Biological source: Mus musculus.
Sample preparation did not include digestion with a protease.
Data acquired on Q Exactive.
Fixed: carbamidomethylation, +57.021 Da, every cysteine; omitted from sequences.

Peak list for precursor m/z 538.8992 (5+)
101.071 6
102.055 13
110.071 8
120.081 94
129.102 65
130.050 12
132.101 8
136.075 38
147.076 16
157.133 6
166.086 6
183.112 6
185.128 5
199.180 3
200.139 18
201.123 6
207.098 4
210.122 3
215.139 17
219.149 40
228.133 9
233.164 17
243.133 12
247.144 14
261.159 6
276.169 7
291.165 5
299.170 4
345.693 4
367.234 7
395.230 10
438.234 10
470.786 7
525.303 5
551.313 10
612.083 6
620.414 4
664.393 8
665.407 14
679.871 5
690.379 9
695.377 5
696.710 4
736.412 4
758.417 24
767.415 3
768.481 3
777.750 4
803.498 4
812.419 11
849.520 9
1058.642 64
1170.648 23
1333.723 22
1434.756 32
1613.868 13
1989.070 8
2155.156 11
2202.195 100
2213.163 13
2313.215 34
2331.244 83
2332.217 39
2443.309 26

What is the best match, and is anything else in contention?
VFLENVIRDAVTYTEHAKRKTVT (99%)

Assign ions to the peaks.
y(7) at 803.50; y(8) 2+ +H at 470.79; y(10) +TE at 1170.65; y(11) +Y at 1333.72; y(12) +T at 1434.76; y(13) 2+ +V at 767.42; y(17) at 1989.07; y(18) 3+ +V at 696.71; y(19) +N at 2202.20; y(20) +E at 2331.24; y(20) 3+ at 777.75; b(2) +VF at 247.14; y(1)-H2O at 102.06; y(2)-H2O at 201.12; y(13)-H2O 2+ at 758.42; y(20)-H2O at 2313.22; a(2) at 219.15; internal-AK at 200.14; internal-LE-CO at 215.14; internal-FL-CO at 233.16; internal-LE at 243.13; internal-FL at 261.16; imm(H) at 110.07; imm(F) at 120.08; imm(Y) at 136.08

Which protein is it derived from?
Histone H4 (H4c1, P62806), residues 61 to 83; the same sequence is also encoded elsewhere (other genes: 1).